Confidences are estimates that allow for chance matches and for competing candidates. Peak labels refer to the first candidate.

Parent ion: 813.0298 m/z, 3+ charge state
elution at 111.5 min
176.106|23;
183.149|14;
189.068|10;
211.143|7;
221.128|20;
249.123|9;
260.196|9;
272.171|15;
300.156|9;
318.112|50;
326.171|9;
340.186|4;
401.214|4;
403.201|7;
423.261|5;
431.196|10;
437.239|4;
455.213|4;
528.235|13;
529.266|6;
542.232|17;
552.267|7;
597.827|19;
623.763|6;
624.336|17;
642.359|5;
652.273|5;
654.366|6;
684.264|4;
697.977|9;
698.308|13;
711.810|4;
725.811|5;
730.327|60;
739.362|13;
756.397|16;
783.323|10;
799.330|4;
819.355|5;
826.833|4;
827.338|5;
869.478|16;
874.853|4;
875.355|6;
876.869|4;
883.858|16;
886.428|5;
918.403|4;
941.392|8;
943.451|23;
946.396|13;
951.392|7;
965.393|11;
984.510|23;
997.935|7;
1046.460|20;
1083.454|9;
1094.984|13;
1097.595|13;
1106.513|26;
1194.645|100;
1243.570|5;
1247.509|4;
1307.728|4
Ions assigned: 260.196 [y2 +LK], 423.261 [y3 +Y], 624.336 [y5 +SN], 739.362 [y6 +N[Deamidated]], 886.428 [y7 +F], 943.451 [y8 +G], 1106.513 [y9 +Y], 1243.570 [y10 +H], 819.355 [y13++ +SC[Carbamidomethyl]F], 876.869 [y14++ +D], 941.392 [y15++ +E], 997.935 [y16++ +L], 1046.460 [y17++ +P], 697.977 [y17+++], 1094.984 [y18++ +P], 730.327 [y18+++], 249.123 [b2 +FT], 221.128 [a2], 340.186 [internal PLE], 437.239 [internal PPLE], 455.213 [internal PLED], 552.267 [internal PPLED], 698.308 [y17+++ iso1]
Leading candidate: FTPPLEDSC[Carbamidomethyl]FHYGFN[Deamidated]SNYLK
Confidence in the match: probable, 95%
Formula: C113H153N25O34S | Error: -2.3 ppm | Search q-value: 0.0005 | Measured neutral mass: 2436.068 Da | Residues whose order the peaks leave open: F1-T2, S8-F10, S16-N17, L19-K20

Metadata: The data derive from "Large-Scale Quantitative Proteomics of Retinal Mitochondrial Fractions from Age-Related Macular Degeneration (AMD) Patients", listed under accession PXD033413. The origin of the sample is Homo sapiens. Conditions of this sample: material: retinal pigment epithelium, organelle-enriched fraction; clinical group: early AMD (Minnesota Grading System stage 2). Protease used: trypsin. The mass spectrometer was Orbitrap Fusion Lumos.